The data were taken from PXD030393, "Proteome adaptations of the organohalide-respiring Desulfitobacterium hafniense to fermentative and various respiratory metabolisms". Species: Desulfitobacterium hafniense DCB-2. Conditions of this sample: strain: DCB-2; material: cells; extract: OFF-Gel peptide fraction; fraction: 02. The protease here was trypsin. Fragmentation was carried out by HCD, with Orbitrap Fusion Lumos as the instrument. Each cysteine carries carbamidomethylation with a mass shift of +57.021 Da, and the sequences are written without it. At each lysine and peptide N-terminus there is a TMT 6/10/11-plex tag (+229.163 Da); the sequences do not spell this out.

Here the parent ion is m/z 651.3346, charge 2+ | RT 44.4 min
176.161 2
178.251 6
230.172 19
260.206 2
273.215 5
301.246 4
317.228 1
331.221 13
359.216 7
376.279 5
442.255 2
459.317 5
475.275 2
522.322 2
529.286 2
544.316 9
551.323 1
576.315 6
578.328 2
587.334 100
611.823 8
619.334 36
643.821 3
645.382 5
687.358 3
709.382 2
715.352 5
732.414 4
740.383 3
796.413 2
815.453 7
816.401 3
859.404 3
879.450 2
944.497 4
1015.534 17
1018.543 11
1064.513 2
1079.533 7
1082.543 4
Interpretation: EM(+15.99)SGEM(+15.99)K
P(correct): 0.90
PTMs: oxidation on M2 and oxidation on M6; Elemental formula: C47[13C]8H94N10[15N]2O19S2; Calculated mass: 1300.6409 Da; Mass error: +10.6 ppm; Share of listed intensity explained: 18%; Bonds covered: 4 of 6; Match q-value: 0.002; Source protein: Flagellar hook-length control protein (Dhaf_4126, B8FTP3); Species: Desulfitobacterium hafniense; Measured neutral mass: 1300.655 Da; Residues whose order the peaks leave open: G4-M6
Ions assigned: 230.172 -> cleaved tag, 331.221 -> a1, 359.216 -> b1, 376.279 -> y1, 459.317 -> y2-CH4SO, 529.286 -> b3-CH4SO, 709.382 -> y4, 732.414 -> y5-CH4SO, 796.413 -> y5, 879.450 -> y6-CH4SO